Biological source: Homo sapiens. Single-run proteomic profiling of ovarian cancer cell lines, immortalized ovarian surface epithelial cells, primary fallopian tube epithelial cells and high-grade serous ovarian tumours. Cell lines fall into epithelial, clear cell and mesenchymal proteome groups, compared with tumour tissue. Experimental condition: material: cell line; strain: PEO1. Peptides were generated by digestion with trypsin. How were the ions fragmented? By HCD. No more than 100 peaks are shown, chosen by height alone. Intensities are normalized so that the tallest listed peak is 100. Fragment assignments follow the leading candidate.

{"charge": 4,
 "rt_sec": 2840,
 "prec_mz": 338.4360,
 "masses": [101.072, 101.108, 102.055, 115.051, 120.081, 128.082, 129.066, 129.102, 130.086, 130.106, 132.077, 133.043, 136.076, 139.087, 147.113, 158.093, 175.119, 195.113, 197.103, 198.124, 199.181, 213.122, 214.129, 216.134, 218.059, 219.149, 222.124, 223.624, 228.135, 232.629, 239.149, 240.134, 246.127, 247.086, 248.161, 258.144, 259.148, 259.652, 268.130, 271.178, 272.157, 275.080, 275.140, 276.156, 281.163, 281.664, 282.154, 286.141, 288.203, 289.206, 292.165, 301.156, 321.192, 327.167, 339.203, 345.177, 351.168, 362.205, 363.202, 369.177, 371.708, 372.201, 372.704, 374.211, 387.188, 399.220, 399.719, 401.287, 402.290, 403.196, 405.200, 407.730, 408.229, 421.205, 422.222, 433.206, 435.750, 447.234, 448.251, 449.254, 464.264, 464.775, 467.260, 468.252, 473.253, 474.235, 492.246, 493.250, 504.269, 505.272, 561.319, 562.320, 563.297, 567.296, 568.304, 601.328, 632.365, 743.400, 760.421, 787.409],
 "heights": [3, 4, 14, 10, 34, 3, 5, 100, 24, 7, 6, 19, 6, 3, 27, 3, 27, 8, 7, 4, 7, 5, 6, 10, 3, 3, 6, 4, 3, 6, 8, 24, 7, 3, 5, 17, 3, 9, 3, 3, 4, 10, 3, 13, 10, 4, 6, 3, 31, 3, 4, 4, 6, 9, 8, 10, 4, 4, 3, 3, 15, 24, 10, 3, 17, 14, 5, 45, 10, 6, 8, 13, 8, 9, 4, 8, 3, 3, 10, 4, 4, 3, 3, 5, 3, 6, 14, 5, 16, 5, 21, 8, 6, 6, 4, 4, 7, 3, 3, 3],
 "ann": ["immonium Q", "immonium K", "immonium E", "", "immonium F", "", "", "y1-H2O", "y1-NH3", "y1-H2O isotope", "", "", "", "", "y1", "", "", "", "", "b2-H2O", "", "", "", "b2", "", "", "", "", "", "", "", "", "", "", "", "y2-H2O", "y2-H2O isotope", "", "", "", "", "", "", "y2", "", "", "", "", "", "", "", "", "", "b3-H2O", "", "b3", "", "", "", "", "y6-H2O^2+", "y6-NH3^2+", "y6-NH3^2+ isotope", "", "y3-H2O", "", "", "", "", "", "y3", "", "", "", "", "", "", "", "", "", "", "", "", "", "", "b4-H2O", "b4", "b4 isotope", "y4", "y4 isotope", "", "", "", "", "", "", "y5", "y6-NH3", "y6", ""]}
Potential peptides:
- SKEFVQKVEEK	99%
Modifications: none | Molecular formula: C60H99N15O20 | Calculated monoisotopic mass: 1349.7191 Da | Explained intensity: 44% | Species: Homo sapiens | Residues the ladder does not order: S1-K2